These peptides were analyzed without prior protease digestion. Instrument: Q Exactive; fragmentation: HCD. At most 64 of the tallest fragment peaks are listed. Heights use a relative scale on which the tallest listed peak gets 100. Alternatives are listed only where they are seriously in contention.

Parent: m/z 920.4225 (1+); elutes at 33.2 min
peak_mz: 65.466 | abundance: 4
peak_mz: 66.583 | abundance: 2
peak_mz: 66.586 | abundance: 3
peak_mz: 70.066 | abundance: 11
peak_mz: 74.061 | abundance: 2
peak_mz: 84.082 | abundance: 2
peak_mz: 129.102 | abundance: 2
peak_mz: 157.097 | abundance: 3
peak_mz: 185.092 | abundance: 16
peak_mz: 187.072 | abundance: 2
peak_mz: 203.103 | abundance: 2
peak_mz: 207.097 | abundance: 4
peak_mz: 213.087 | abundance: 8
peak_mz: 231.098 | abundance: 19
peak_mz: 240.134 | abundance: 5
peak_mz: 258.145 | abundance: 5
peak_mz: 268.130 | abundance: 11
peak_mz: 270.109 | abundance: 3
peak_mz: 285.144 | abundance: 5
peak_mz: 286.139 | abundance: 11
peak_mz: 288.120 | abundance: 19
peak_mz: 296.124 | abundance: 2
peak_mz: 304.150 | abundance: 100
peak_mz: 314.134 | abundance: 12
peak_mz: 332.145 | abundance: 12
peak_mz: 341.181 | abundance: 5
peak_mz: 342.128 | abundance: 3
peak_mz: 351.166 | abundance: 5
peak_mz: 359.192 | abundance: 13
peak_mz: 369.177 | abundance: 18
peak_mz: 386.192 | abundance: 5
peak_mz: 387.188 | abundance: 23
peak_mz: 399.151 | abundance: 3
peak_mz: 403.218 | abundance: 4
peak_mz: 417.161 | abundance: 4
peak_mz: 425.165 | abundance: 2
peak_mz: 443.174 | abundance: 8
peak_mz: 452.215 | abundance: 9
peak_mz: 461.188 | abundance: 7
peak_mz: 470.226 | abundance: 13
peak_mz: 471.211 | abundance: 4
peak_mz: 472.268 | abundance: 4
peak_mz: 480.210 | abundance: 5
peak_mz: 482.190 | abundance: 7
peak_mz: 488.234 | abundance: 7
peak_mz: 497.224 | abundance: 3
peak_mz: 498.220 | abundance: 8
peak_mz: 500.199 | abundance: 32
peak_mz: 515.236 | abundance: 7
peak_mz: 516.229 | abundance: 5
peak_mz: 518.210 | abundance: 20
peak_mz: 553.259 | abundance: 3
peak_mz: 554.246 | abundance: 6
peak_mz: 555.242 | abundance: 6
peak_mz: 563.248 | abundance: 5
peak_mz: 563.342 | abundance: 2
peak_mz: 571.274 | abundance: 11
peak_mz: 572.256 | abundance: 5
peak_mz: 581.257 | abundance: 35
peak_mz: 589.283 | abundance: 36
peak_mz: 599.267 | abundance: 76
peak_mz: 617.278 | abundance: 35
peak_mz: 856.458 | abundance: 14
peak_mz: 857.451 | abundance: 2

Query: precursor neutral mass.
919.415 Da, which is the difference m/z − 1.00728 multiplied by 1.

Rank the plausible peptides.
TETEGVPST (secure)

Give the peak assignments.
y2 = 207.10, y3 = 304.15, y4 = 403.22, y6 = 589.28, b2 = 231.10, b3 = 332.15, b4 = 461.19, b5 = 518.21, b6 = 617.28, y3-H2O = 286.14, y6-H2O = 571.27, b4-H2O = 443.17, b5-H2O = 500.20, b6-H2O = 599.27, a1 = 74.06, a2 = 203.10, int(GV-CO) = 129.10, int(GV) = 157.10, int(PS) = 185.09, int(EG) = 187.07, int(TEG-H2O) = 270.11, int(TEG) = 288.12, int(GVPS) = 341.18, int(TEGV) = 387.19, int(ETEG) = 417.16, immonium P = 70.07